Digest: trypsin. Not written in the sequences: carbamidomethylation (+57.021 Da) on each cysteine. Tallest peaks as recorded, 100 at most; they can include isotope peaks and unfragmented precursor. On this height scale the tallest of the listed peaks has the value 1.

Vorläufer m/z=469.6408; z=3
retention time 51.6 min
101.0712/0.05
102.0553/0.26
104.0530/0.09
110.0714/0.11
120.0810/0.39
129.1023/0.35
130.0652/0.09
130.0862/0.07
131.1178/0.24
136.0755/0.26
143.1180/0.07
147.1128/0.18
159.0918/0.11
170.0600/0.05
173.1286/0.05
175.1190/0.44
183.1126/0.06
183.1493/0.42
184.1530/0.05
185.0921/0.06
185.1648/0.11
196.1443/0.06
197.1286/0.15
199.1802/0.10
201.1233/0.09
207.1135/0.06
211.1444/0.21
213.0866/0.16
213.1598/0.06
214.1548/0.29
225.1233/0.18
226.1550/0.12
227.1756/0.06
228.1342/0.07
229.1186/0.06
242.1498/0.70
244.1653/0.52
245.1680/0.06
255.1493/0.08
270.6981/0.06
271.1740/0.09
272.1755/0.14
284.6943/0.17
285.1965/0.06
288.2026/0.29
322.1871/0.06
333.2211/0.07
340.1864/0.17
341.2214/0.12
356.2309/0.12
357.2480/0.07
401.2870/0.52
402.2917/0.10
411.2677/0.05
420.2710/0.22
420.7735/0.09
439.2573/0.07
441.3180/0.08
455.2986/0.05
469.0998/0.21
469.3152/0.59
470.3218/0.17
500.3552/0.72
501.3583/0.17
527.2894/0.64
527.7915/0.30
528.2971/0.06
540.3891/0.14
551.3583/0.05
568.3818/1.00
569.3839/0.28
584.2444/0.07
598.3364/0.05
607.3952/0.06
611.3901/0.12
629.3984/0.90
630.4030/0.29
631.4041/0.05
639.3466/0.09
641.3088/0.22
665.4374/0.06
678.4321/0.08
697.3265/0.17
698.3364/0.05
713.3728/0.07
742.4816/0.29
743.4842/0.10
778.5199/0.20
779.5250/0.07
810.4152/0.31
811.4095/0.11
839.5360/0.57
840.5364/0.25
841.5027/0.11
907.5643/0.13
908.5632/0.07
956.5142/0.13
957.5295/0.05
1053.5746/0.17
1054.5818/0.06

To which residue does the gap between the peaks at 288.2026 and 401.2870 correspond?
The interval measures 113.0844 and matches leucine or isoleucine (L/I), residue mass 113.0841.

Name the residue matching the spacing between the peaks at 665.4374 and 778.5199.
The residue matching the gap of 113.0825 is leucine or isoleucine (L/I), residue mass 113.0841.

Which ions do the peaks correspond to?
175.12: y1 +R
288.20: y2 +I
401.29: y3 +I
500.36: y4 +V
629.40: y5 +E
742.48: y6 +L
839.54: y7 +P
420.27: y7^2+
356.23: b3 +KVQ
568.38: b5 +IV
284.69: b5^2+
665.44: b6 +P
333.22: b6^2+
778.52: b7 +L
907.56: b8 +E
271.17: y2-NH3
611.39: y5-H2O
411.27: y7-H2O^2+
211.14: b2-NH3
226.16: b4-H2O^2+
551.36: b5-NH3
540.39: a5
185.16: int. IV-CO
197.13: int. VP
199.18: int. II-CO
201.12: int. EV-CO
213.16: int. IV
214.15: int. QI-CO
227.18: int. II
228.13: int. VQ
229.12: int. EV
242.15: int. QI
340.19: int. PLE
341.22: int. VQI
439.26: int. VPLE
101.07: imm(Q)
102.06: imm(E)
285.20: b5^2+ iso1
402.29: y3 iso1
420.77: y7^2+ iso1
501.36: y4 iso1
569.38: b5 iso1
630.40: y5 iso1
631.40: y5 iso2
743.48: y6 iso1
779.53: b7 iso1
840.54: y7 iso1
908.56: b8 iso1

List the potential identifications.
1. KVQIVPLEVIIR (99%)

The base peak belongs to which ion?
m/z 568.3818 is assigned as b5, that is, the first 5 residues (KVQIV), charge 1+.

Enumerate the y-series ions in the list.
y1, y2, y3, y4, y5, y6 and y7.